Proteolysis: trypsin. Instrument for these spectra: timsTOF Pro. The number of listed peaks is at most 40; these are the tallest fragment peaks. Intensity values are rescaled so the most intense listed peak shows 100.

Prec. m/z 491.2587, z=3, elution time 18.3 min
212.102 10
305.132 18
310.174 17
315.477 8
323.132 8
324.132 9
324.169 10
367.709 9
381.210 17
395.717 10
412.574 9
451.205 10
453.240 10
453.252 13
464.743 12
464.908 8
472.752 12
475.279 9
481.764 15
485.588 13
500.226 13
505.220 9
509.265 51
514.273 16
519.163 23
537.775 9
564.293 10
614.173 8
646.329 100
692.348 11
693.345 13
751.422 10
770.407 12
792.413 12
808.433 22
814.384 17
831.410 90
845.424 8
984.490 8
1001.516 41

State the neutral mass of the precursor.
Neutral mass: 1470.754 Da; formula: (m/z − 1.00728) × 3.

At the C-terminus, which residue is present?
The residue is lysine (K).

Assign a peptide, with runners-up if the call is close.
1. QTQIGIGQHQAYK	99%

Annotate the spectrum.
212.10 = b_2-H2O; 310.17 = y_2; 381.21 = y_3; 451.21 = internal-GQHQ; 453.24 = b_4-H2O; 472.75 = y_8++; 485.59 = parent-NH3+++; 500.23 = internal-HQAY; 509.27 = y_4; 537.78 = b_10-NH3++; 646.33 = y_5; 808.43 = b_8-H2O; 814.38 = y_7-NH3; 831.41 = y_7; 984.49 = y_9-NH3; 1001.52 = y_9

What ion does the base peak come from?
The peak at m/z 646.329 is the ion y_5, which here means the last 5 residues (HQAYK), charge 1+.